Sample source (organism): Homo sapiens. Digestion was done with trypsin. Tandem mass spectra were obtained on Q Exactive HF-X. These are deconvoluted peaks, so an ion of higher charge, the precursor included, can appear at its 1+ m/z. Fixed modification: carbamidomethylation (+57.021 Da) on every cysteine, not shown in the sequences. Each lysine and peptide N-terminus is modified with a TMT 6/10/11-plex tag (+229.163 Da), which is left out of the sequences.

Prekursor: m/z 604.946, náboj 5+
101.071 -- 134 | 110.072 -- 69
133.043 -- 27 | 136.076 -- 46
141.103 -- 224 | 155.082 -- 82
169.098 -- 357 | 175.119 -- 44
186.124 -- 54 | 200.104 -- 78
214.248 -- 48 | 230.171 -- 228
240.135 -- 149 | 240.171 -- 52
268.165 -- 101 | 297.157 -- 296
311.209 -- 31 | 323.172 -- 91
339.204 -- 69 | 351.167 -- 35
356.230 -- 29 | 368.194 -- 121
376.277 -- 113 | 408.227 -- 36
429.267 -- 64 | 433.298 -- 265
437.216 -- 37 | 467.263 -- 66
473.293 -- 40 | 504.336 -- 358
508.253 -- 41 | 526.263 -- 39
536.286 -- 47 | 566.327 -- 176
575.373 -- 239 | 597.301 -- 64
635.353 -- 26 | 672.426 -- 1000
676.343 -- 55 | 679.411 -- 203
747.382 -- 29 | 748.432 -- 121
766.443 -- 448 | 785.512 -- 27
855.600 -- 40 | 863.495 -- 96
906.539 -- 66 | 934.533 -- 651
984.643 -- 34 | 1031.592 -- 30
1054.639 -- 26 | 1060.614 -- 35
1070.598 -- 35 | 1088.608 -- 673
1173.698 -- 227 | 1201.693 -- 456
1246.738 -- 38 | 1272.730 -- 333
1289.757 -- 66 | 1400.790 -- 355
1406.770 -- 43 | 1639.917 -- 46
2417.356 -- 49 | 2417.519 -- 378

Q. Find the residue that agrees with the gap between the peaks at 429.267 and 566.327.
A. Here the gap is 137.060, a match for histidine (H) with its residue mass of 137.059.

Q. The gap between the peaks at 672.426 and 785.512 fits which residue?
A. The peaks are 113.086 apart, matching leucine or isoleucine (L/I) with residue mass 113.084.

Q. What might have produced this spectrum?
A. AQHLSPAPGLAQPAAPAQASAAIPAAGK
Confidence: 0.99

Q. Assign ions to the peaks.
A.
376.277: y1
433.298: y2
504.336: y3
575.373: y4
672.426: y5
785.512: y6
429.267: b2
566.327: b3
679.411: b4
766.443: b5
863.495: b6
934.533: b7
1031.592: b8
1088.608: b9
1201.693: b10
1272.730: b11
1400.790: b12
1639.917: b15
748.432: b5-H2O
1070.598: b9-H2O
906.539: a7
1060.614: a9
1173.698: a10
141.103: internal-PA-CO
155.082: internal-PG
169.098: internal-PA
200.104: internal-AQ
240.135: internal-PAA
268.165: internal-PGL
297.157: internal-AQP
323.172: internal-PAPG
339.204: internal-APGL
368.194: internal-AQPA
408.227: internal-PAAPA
467.263: internal-PGLAQ
526.263: internal-PAQASA
536.286: internal-PAAPAQ
101.071: imm. Q
110.072: imm. H
230.171: whole tag

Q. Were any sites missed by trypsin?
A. None.